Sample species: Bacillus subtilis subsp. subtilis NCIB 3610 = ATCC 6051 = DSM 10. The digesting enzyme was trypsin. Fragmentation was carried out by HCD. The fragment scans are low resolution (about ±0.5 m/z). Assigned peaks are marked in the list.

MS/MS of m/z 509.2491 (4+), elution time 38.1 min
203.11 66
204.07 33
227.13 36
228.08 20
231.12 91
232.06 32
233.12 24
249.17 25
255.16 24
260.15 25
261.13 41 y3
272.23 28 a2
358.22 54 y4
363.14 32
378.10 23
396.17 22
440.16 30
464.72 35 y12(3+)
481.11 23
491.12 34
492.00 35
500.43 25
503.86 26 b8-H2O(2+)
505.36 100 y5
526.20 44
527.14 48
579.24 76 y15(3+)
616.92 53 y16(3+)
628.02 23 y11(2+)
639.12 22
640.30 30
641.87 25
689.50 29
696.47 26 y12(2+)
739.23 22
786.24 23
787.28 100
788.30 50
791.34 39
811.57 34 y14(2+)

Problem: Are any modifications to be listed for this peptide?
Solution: Negative.

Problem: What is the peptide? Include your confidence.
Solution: WLLTEHEDRGYEFPGGK (confidence 99%)

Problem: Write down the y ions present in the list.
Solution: y3, y4, y5, y11, y12, y14, y15 and y16.

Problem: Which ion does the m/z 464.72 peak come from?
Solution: At m/z 464.72: y12(3+), corresponding to the last 12 residues (HEDRGYEFPGGK), charge 3+.